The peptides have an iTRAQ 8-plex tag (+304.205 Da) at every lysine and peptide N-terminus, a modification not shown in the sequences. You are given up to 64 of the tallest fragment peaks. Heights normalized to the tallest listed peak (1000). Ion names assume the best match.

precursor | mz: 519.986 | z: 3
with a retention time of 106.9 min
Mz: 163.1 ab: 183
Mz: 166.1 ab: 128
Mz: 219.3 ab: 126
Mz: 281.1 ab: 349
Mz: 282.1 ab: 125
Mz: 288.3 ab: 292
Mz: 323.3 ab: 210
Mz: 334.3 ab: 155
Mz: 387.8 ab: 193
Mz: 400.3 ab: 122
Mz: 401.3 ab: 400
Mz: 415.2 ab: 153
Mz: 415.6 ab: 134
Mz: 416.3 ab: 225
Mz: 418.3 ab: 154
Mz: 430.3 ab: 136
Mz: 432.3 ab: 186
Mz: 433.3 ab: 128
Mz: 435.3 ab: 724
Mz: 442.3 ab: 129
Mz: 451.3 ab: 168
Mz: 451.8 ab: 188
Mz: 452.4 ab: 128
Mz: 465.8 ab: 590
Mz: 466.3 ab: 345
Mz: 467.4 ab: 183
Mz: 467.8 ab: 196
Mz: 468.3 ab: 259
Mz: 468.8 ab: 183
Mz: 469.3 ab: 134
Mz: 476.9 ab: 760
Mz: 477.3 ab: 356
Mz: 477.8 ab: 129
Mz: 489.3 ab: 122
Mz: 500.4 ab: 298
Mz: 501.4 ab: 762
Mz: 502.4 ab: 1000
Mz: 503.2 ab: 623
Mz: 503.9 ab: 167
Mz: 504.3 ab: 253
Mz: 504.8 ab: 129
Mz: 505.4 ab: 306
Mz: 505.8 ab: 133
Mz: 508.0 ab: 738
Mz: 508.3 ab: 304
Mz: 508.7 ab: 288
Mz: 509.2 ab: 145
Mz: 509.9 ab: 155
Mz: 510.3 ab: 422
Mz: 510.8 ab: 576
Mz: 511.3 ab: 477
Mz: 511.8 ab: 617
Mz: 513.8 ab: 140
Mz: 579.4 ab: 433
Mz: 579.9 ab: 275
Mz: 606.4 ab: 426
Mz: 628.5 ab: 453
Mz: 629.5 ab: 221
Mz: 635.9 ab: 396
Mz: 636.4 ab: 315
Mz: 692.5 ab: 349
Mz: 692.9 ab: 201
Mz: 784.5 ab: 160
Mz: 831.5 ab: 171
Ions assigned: 288.3 y2; 401.3 y3; 500.4 y4; 628.5 y5; 784.5 y7; 476.9 y9++; 418.3 b1; 505.4 b2; 606.4 b3; 831.5 b6; 416.3 b6++; 465.8 b7++; 579.4 b9++; 635.9 b10++; 692.5 b11++; 629.5 y5 13C
ID: LSTPAGVQVILR (confidence 99%)
Elemental formula: C63[13C]7H124N19[15N]O19
Monoisotopic mass: 1556.9557 Da
Share of listed intensity explained: 30%
Cleavages seen: 10 of 11
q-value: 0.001
Taxon: Rattus norvegicus

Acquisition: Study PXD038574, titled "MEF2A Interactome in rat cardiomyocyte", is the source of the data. Species of origin: Rattus norvegicus. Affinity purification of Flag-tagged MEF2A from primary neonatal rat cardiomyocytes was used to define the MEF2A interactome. Experimental condition: strain: Sprague Dawley; material: primary neonatal cardiomyocytes; treatment: anti-Flag immunoprecipitation; medium: DMEM/F12 with 10% fetal bovine serum; mixed conditions: 3 Flag-MEF2A transfected and 3 non-transfected control IPs. Proteolytic enzyme: trypsin. Fragment spectra were generated by CID and measured on Orbitrap Fusion. Fragment m/z values are accurate only to about 0.5.